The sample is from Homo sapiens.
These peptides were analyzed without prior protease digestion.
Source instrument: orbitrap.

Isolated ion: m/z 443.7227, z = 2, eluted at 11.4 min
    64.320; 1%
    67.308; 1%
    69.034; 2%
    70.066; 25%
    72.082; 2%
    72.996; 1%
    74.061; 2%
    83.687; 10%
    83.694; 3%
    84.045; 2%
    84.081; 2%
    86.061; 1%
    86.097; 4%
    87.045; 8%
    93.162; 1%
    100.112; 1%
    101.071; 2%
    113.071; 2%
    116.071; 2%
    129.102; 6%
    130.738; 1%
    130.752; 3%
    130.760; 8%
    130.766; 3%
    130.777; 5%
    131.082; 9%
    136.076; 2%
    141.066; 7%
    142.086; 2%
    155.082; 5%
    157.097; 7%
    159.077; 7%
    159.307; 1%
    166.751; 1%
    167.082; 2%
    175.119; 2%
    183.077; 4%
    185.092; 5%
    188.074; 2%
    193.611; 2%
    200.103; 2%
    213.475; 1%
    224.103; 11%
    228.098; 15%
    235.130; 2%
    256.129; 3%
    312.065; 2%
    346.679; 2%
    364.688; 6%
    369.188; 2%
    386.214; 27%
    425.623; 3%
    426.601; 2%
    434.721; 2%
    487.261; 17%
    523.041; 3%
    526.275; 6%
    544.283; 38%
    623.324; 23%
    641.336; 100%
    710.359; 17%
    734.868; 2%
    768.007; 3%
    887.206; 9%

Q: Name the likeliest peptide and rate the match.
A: GTSPGTPNR, 99%

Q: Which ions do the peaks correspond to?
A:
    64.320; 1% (?)
    67.308; 1% (?)
    69.034; 2% (?)
    70.066; 25% (immonium P)
    72.082; 2% (?)
    72.996; 1% (?)
    74.061; 2% (immonium T)
    83.687; 10% (?)
    83.694; 3% (?)
    84.045; 2% (?)
    84.081; 2% (?)
    86.061; 1% (?)
    86.097; 4% (?)
    87.045; 8% (?)
    93.162; 1% (?)
    100.112; 1% (?)
    101.071; 2% (?)
    113.071; 2% (?)
    116.071; 2% (?)
    129.102; 6% (?)
    130.738; 1% (?)
    130.752; 3% (?)
    130.760; 8% (?)
    130.766; 3% (?)
    130.777; 5% (?)
    131.082; 9% (a2)
    136.076; 2% (?)
    141.066; 7% (b2-H2O)
    142.086; 2% (?)
    155.082; 5% (internal PG)
    157.097; 7% (internal SP-CO)
    159.077; 7% (b2)
    159.307; 1% (?)
    166.751; 1% (?)
    167.082; 2% (internal SP-H2O)
    175.119; 2% (y1)
    183.077; 4% (?)
    185.092; 5% (internal SP)
    188.074; 2% (?)
    193.611; 2% (?)
    200.103; 2% (?)
    213.475; 1% (?)
    224.103; 11% (?)
    228.098; 15% (b3-H2O)
    235.130; 2% (y4-H2O 2+)
    256.129; 3% (internal PGT)
    312.065; 2% (?)
    346.679; 2% (?)
    364.688; 6% (y7 2+)
    369.188; 2% (y3-NH3)
    386.214; 27% (y3)
    425.623; 3% (?)
    426.601; 2% (?)
    434.721; 2% (prec-H2O 2+)
    487.261; 17% (y4)
    523.041; 3% (?)
    526.275; 6% (y5-H2O)
    544.283; 38% (y5)
    623.324; 23% (y6-H2O)
    641.336; 100% (y6)
    710.359; 17% (y7-H2O)
    734.868; 2% (?)
    768.007; 3% (?)
    887.206; 9% (?)

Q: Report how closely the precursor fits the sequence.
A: The error is +0.5 ppm, given a calculated m/z of 443.7225.